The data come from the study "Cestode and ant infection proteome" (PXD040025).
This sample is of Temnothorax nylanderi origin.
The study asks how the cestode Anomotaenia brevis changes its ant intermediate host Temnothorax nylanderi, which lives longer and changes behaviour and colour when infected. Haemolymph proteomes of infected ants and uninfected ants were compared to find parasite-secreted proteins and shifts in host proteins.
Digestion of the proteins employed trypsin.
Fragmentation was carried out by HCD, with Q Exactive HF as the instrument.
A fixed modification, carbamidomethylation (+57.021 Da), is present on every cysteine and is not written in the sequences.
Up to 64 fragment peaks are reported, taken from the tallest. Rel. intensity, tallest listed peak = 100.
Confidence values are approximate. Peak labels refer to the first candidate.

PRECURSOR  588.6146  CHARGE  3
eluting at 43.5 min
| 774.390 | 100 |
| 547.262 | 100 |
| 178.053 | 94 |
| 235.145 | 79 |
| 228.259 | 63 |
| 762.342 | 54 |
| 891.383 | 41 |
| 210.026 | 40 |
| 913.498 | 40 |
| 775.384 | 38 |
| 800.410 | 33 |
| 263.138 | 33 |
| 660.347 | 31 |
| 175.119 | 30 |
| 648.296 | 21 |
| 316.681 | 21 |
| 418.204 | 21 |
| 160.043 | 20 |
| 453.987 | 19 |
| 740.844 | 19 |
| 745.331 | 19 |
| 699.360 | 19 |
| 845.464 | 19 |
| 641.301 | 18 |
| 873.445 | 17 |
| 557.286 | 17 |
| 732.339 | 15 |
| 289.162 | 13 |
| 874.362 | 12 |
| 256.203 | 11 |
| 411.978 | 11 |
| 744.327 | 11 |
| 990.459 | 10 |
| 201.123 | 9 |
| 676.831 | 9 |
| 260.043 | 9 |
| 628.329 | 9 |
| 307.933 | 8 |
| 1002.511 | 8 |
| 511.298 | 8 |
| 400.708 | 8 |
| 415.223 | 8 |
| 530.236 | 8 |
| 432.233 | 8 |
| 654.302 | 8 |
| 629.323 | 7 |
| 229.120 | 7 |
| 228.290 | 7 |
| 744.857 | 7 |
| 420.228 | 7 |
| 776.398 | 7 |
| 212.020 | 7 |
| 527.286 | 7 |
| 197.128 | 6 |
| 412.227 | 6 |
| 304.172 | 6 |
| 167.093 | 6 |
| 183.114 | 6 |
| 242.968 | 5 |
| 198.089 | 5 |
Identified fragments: {"y1": 175.119, "y2": 289.162, "b2": 304.172, "y3": 418.204, "b3": 432.233, "b4-NH3": 530.236, "b4": 547.262, "y5": 648.296, "b5": 660.347, "y6-H2O": 744.327, "y6": 762.342, "b6": 774.390, "y7-NH3": 874.362, "y7": 891.383, "y8": 990.459, "b8": 1002.511}
Peptide candidates:
1. RFQDINVENTEENR, probability 99%
PTMs: none; Molecular formula: C72H114N24O28; Precursor error: -0.8 ppm; Backbone bonds with an ion: 11 of 13; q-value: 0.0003; From protein: Structure-specific endonuclease subunit SLX1 homolog (DBV15_02247, A0A4S2KTV7); Residues the ladder does not order: R1-F2, T10-E11
Probable co-eluting peptide: YVLTAAHCIK, charge 2, m/z 588.31; its peaks: b2 263.138, y3 420.228, y4 557.286, y6 699.360, y7 800.410, y8 913.498